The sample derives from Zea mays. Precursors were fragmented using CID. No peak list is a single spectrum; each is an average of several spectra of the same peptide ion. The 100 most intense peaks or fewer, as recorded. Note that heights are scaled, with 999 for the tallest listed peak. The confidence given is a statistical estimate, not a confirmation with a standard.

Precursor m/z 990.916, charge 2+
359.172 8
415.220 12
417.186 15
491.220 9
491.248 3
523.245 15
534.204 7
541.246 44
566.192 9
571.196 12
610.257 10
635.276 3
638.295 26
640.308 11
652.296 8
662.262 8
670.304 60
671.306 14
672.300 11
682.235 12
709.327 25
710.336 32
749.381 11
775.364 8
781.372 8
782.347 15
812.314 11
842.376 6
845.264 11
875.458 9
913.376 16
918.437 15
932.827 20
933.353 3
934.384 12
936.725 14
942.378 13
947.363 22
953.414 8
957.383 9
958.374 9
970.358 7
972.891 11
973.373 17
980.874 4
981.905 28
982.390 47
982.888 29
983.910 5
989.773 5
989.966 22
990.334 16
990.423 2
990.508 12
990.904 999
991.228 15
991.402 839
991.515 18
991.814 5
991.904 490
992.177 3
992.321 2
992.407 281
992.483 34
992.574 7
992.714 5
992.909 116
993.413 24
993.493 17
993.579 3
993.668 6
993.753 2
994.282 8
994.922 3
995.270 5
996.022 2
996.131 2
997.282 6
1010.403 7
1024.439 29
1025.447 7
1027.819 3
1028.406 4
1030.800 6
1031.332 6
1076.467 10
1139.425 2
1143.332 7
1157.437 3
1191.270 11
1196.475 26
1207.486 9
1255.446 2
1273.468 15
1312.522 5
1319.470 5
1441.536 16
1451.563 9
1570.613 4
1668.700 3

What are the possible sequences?
PQSVEEDGDAEDAFNAMR
Assignment confidence: confident

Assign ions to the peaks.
[(491.248, "y4"), (523.245, "b5-H2O"), (541.246, "b5"), (638.295, "y5"), (652.296, "b6-H2O"), (670.304, "b6"), (671.306, "b6 13C"), (672.300, "b6 13C2"), (709.327, "y6"), (842.376, "b8"), (933.353, "y17-H2O^2+"), (942.378, "y17^2+"), (953.414, "y8"), (957.383, "b9"), (958.374, "b9 13C"), (981.905, "prec-H2O^2+"), (982.390, "prec-NH3^2+"), (982.888, "prec-NH3^2+ 13C"), (990.904, "prec^2+"), (991.402, "prec^2+ 13C"), (991.904, "prec^2+ 13C2"), (992.407, "prec^2+ 13C3"), (1010.403, "b10-H2O"), (1024.439, "y9"), (1025.447, "y9 13C"), (1028.406, "b10"), (1139.425, "b11-H2O"), (1157.437, "b11"), (1196.475, "y11"), (1255.446, "b12-NH3"), (1668.700, "y15")]

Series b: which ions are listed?
b5, b6, b8, b9, b10 and b11.

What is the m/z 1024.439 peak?
The peak at m/z 1024.439 is assigned to y9, which represents the last 9 residues (AEDAFNAMR), charge 1+.

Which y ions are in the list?
y4, y5, y6, y8, y9, y11, y15 and y17.